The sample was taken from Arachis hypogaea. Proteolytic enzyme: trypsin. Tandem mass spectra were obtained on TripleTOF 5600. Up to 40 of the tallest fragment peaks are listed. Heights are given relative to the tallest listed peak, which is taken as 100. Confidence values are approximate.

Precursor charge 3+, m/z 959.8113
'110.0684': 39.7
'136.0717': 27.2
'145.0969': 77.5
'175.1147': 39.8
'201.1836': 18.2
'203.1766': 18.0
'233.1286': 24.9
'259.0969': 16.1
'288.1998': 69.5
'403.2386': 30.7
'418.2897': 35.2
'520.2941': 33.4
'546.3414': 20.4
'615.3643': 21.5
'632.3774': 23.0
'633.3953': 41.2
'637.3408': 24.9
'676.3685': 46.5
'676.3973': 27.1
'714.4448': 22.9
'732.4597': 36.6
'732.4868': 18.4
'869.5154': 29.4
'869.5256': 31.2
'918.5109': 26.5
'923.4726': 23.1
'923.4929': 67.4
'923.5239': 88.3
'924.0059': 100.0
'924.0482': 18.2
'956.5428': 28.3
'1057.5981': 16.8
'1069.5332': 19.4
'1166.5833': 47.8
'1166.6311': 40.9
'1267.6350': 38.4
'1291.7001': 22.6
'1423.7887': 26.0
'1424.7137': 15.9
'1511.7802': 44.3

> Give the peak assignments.
y2 288.1998 | y8 1069.5332 | y9 1166.5833 | y10 1267.6350 | b1 418.2897 | b3 633.3953 | b4 732.4597 | b5 869.5154 | b6 956.5428 | b7 1057.5981 | b9 1291.7001 | b11 1511.7802 | b4-H2O 714.4448 | b7-H2O^2 520.2941 | b9-H2O^2 637.3408 | imm H 110.0684

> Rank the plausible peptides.
  [iTRAQ8plex]-LQSVHSTFSYGVTPYFLENDIR (99%)

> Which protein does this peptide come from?
Uncharacterized protein (Ahy_A05g021779, A0A445CYG4), residues 154 to 175 (not unique: other genes encoding it, 1).

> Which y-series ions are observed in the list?
y2, y8, y9 and y10.

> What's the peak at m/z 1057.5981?
That's b7 at m/z 1057.5981, in other words the first 7 residues (LQSVHST), charge 1+.